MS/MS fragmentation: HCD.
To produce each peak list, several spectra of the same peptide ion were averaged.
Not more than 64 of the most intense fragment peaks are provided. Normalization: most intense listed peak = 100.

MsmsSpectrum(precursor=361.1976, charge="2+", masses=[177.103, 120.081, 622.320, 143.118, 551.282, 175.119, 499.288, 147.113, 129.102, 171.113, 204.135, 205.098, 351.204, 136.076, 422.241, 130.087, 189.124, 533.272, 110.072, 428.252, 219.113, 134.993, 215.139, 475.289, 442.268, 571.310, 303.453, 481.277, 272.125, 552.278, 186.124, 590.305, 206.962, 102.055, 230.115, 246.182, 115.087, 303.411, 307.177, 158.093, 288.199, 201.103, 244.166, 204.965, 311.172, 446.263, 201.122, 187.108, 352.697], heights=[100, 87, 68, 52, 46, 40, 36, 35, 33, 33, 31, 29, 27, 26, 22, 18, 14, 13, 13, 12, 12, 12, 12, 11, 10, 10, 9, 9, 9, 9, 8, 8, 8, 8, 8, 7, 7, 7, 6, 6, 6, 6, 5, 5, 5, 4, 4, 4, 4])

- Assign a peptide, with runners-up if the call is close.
    VAEAFGK [confident]

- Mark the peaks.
  102.055: E immonium, 120.081: F immonium, 129.102: y1-H2O, 130.087: y1-NH3, 143.118: a2, 147.113: y1, 171.113: b2, 177.103: FG-CO internal, 186.124: y2-H2O, 187.108: y2-NH3, 204.135: y2, 205.098: FG internal, 219.113: AF internal, 272.125: AEA internal, 351.204: y3, 422.241: y4, 533.272: y5-H2O, 551.282: y5, 552.278: y5 isotope, 622.320: y6

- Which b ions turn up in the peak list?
  b2.

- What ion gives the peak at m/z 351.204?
  That peak, m/z 351.204, is y3: the last 3 residues (FGK), charge 1+.

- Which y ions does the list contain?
  y1, y2, y3, y4, y5 and y6.